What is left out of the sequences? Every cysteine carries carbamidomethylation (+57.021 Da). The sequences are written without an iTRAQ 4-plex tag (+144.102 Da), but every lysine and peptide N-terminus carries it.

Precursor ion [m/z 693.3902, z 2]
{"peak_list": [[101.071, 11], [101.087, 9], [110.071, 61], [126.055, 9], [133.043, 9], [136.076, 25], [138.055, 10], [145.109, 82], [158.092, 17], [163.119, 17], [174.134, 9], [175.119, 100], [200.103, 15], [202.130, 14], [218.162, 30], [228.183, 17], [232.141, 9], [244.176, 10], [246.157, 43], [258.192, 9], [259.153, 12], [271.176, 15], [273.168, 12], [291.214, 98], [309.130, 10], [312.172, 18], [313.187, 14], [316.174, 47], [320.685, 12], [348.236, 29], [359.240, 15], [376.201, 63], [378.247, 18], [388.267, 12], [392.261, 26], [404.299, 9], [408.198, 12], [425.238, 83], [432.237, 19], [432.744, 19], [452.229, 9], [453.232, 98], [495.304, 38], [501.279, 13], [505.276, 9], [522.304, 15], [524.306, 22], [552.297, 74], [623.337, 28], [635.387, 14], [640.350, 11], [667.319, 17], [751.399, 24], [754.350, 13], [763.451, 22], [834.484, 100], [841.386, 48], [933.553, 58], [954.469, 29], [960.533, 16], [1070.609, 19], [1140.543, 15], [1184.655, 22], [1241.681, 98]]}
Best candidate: GGGHVAQIYAIR
Confidence: 99%
Chemical formula: C59[13C]3H100N19[15N]O16 | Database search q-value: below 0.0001 | Protein's organism: Mus musculus | Precursor neutral mass: 1384.766 Da
Annotated peaks: 101.071: immonium Q, 110.071: immonium H, 136.076: immonium Y, 145.109: tag ion, 158.092: y1-NH3, 174.134: a1, 175.119: y1, 200.103: int. AQ, 202.130: b1, 259.153: b2, 271.176: y2-NH3, 312.172: b6++, 313.187: int. AQI, 316.174: b3, 359.240: y3, 376.201: b7++, 425.238: a4, 432.744: b8++, 453.232: b4, 505.276: y4-NH3, 522.304: y4, 524.306: a5, 552.297: b5, 623.337: b6, 635.387: y5, 751.399: b7, 763.451: y6, 834.484: y7, 933.553: y8, 1070.609: y9, 1184.655: y11

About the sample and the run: The sample was taken from Mus musculus. Conditions of this sample: material: sperm; itraq mix: Cmtm4 knockout and wild type. Proteolysis: trypsin. Source instrument: Q Exactive.